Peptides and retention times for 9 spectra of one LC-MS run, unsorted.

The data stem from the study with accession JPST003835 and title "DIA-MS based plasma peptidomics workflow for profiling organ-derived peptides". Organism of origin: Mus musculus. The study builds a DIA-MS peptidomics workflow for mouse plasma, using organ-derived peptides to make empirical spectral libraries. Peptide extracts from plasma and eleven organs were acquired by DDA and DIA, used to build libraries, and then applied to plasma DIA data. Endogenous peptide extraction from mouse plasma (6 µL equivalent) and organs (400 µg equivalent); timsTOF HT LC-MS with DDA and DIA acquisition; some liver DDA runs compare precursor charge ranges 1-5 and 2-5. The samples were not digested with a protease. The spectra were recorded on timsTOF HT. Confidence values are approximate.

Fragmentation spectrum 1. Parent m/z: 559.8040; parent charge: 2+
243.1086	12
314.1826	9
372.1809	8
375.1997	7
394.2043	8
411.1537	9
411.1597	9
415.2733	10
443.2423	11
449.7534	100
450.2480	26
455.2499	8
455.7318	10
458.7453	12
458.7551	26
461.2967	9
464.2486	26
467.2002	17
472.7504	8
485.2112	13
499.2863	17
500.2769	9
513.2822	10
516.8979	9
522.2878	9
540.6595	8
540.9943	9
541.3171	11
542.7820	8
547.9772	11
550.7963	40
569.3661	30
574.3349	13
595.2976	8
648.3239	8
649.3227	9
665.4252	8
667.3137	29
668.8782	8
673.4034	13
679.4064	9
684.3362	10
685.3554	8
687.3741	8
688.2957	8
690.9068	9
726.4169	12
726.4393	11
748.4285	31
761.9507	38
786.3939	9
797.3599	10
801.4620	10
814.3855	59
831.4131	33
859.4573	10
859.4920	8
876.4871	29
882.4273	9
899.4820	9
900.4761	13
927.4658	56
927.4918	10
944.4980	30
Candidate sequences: {"QNQGGKAFIVG": "99%"}
Annotation: {"243.1086": "b2", "314.1826": "internal GGKA", "411.1597": "b4-NH3", "467.2002": "b5-H2O", "472.7504": "b9^2+", "485.2112": "b5", "513.2822": "b10-H2O^2+", "522.2878": "b10^2+", "550.7963": "parent-H2O^2+", "595.2976": "b6-H2O", "667.3137": "b7-NH3", "684.3362": "b7", "748.4285": "y8", "814.3855": "b8-NH3", "831.4131": "b8", "859.4573": "y9-NH3", "876.4871": "y9", "927.4658": "b9-NH3", "944.4980": "b9"}
Recorded at 18.3 min

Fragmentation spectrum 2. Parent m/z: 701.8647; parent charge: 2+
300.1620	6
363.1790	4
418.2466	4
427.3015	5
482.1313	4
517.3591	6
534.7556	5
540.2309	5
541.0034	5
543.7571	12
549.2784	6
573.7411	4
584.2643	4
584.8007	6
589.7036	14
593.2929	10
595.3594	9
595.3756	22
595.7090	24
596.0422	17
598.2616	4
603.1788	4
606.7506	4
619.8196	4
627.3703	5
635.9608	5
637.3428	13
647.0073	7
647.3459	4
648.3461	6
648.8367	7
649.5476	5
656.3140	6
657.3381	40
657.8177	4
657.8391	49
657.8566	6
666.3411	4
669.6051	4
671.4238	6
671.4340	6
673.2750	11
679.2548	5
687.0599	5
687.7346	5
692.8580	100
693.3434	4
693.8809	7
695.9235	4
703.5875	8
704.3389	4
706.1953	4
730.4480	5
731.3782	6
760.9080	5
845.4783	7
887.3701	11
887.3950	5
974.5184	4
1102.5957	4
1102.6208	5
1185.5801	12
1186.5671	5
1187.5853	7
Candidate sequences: {"EGNKEDVDKAVKA": "99%"}
Annotation: {"427.3015": "internal KAVK", "534.7556": "b10-H2O^2+", "543.7571": "b10^2+", "593.2929": "b11^2+", "637.3428": "y12^2+", "648.8367": "b12-NH3^2+", "657.3381": "b12^2+", "657.8391": "b12^2+ isotope", "673.2750": "b6", "692.8580": "parent-H2O^2+", "693.3434": "parent-NH3^2+", "730.4480": "y7", "845.4783": "y8", "887.3701": "b8", "974.5184": "y9", "1102.6208": "y10", "1185.5801": "b11"}
Recorded at 6.3 min

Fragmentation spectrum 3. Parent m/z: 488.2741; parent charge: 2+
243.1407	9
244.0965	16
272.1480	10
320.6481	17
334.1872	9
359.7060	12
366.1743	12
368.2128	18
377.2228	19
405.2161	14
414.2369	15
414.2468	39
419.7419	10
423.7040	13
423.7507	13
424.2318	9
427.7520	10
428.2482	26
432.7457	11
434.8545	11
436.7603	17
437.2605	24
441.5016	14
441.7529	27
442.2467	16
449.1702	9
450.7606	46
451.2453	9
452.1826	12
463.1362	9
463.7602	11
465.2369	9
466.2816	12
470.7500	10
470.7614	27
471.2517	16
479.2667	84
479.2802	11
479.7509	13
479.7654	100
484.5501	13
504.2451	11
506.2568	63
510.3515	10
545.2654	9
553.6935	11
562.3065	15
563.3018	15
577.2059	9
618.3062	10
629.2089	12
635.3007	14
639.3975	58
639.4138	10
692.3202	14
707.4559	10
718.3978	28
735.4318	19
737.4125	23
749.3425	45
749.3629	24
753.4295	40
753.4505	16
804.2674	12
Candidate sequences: {"EKRPKNFG": "99%"}
Annotation: {"359.7060": "y6^2+", "368.2128": "b6-H2O^2+", "377.2228": "b6^2+", "414.2468": "b3", "423.7507": "y7^2+", "441.7529": "b7-H2O^2+", "442.2467": "b7-NH3^2+", "450.7606": "b7^2+", "465.2369": "y4", "479.2667": "parent-H2O^2+", "479.7654": "parent-NH3^2+", "510.3515": "internal KRPK", "545.2654": "y5-NH3", "562.3065": "y5", "639.3975": "b5", "718.3978": "y6", "735.4318": "b6-H2O", "753.4295": "b6"}
Recorded at 4.9 min

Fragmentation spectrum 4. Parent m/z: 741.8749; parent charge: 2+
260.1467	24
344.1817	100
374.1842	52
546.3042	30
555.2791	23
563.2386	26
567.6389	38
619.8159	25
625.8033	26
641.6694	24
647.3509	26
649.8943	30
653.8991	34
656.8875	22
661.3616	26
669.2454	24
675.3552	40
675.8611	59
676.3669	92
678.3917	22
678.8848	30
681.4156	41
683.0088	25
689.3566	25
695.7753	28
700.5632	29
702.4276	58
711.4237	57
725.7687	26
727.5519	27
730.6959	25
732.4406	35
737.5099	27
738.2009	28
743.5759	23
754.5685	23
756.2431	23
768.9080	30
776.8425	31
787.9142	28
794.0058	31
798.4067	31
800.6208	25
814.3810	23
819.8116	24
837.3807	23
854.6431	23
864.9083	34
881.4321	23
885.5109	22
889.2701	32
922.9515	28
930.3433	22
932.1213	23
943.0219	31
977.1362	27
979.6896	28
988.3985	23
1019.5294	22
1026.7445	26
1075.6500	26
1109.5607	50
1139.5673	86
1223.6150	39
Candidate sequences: {"MKNPFAHLAEPLD": "99%"}
Annotation: {"260.1467": "b2", "344.1817": "y3", "374.1842": "b3", "555.2791": "y10^2+", "675.3552": "b12^2+", "675.8611": "b12^2+ isotope", "676.3669": "y12^2+", "689.3566": "b6", "1109.5607": "y10", "1139.5673": "b10", "1223.6150": "y11"}
Recorded at 33.1 min

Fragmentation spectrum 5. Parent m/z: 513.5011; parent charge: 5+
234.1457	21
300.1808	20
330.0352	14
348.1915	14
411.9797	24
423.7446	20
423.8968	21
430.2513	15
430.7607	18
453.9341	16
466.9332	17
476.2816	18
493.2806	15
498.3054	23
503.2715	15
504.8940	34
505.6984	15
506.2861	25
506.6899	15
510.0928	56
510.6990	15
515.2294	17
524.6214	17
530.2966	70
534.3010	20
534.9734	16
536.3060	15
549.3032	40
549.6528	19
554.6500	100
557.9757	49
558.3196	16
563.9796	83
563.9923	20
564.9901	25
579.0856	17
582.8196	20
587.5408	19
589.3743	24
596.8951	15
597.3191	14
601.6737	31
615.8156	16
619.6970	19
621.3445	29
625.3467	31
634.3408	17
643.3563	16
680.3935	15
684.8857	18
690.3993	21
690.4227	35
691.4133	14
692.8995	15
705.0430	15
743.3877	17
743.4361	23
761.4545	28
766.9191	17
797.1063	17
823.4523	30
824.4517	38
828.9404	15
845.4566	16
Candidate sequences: {"RILDRERFAQVFGTLATLKNSK": "99%"}
Annotation: {"234.1457": "y2", "348.1915": "y3", "476.2816": "y4", "493.2806": "y14^3+", "498.3054": "b4", "503.2715": "internal RFAQ", "510.0928": "parent-NH3^5+", "530.2966": "b13^3+", "563.9796": "b14^3+", "589.3743": "y5", "601.6737": "b15^3+", "625.3467": "b16^3+", "643.3563": "b10^2+", "690.4227": "y6", "692.8995": "b11^2+", "743.4361": "y7-H2O", "761.4545": "y7", "845.4566": "b14^2+"}
Recorded at 35.6 min

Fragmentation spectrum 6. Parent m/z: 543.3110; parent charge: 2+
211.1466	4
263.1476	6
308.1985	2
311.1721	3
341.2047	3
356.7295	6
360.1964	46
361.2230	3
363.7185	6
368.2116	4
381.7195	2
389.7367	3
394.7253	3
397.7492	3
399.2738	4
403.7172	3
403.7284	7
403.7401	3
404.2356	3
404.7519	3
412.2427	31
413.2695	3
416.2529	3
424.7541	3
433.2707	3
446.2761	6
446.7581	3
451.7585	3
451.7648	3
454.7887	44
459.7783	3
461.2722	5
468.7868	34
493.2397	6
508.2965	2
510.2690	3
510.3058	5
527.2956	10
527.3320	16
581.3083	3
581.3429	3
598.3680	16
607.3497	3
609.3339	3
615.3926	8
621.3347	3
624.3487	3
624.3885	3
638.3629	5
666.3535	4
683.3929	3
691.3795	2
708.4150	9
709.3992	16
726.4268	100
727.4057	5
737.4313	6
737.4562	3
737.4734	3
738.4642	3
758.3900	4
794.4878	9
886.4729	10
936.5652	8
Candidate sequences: {"AKKAQAQPIM": "99%"}
Annotation: {"211.1466": "internal PI", "263.1476": "y2", "360.1964": "y3", "363.7185": "b7^2+", "399.2738": "b4", "403.7284": "b8-NH3^2+", "412.2427": "b8^2+", "459.7783": "b9-H2O^2+", "468.7868": "b9^2+", "510.3058": "b5-NH3", "527.3320": "b5", "581.3429": "b6-NH3", "598.3680": "b6", "708.4150": "b7-H2O", "709.3992": "b7-NH3", "726.4268": "b7", "758.3900": "y7", "886.4729": "y8", "936.5652": "b9"}
Recorded at 8.5 min

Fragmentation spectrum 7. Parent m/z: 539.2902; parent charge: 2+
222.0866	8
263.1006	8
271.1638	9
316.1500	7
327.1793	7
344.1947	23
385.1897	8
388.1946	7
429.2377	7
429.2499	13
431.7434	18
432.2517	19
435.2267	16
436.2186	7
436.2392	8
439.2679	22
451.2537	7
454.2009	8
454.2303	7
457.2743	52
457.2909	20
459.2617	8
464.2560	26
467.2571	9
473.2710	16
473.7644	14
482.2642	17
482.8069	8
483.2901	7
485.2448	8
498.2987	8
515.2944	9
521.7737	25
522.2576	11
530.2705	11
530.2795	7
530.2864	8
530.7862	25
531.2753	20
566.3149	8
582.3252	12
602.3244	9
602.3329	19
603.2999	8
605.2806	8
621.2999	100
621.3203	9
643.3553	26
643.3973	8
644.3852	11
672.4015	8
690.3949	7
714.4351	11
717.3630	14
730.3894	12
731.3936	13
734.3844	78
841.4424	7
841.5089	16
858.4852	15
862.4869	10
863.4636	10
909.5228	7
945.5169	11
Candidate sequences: {"GSAKIWSKSN": "99%"}
Annotation: {"344.1947": "b4", "431.7434": "y7^2+", "435.2267": "y4", "439.2679": "b5-H2O", "457.2743": "b5", "464.2560": "b9-H2O^2+", "467.2571": "y8^2+", "530.2795": "parent-H2O^2+", "621.2999": "y5", "643.3553": "b6", "717.3630": "y6-NH3", "730.3894": "b7", "734.3844": "y6", "858.4852": "b8", "862.4869": "y7", "945.5169": "b9"}
Recorded at 7.4 min

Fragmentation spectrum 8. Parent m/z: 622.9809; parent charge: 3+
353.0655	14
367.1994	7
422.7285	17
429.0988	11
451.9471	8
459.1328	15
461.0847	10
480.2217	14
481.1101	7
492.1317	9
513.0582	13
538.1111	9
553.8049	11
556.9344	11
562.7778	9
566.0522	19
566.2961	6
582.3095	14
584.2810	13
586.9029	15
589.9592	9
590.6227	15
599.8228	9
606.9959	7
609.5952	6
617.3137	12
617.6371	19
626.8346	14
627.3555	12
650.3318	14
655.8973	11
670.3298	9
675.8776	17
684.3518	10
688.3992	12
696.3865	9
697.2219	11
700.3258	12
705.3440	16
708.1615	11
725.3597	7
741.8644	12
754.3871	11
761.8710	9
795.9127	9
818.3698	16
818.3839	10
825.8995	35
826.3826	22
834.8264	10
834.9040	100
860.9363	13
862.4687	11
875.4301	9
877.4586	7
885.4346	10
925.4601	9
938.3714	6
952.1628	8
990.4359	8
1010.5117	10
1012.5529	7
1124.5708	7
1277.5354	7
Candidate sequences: {"VVGEDDKNLNSKVHANQ": "99%"}
Annotation: {"367.1994": "b4-H2O", "556.9344": "y15^3+", "589.9592": "y16^3+", "617.3137": "parent-NH3^3+", "626.8346": "y11^2+", "650.3318": "b12^2+", "684.3518": "y12^2+", "696.3865": "y6", "725.3597": "b7-H2O", "741.8644": "y13^2+", "825.8995": "y15-H2O^2+", "826.3826": "y15-NH3^2+", "834.9040": "y15^2+", "860.9363": "b16^2+", "875.4301": "y16-H2O^2+", "1124.5708": "y10"}
Recorded at 7.9 min

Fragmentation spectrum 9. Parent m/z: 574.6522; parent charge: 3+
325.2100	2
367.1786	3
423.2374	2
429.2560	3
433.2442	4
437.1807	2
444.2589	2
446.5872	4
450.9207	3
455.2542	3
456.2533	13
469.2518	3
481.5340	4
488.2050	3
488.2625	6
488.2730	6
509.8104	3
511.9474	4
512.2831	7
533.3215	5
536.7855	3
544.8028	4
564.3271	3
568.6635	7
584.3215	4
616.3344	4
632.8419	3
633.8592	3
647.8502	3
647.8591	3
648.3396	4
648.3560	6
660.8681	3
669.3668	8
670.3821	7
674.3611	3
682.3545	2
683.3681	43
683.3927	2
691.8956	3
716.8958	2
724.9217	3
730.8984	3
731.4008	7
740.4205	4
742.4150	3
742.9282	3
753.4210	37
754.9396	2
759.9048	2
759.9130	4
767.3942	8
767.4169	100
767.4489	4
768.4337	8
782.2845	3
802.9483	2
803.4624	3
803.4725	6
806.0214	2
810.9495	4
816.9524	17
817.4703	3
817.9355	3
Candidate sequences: {"THTRVSVQRTQAPAVA": "99%"}
Annotation: {"444.2589": "internal TRVS", "455.2542": "b8^2+", "512.2831": "y10-NH3^2+", "647.8502": "b11^2+", "674.3611": "b12-H2O^2+", "682.3545": "b6", "683.3681": "b12^2+", "683.3927": "y13-NH3^2+", "691.8956": "y13^2+", "742.4150": "y14^2+", "767.4169": "b14^2+", "810.9495": "y15^2+", "816.9524": "b15^2+"}
Recorded at 9.4 min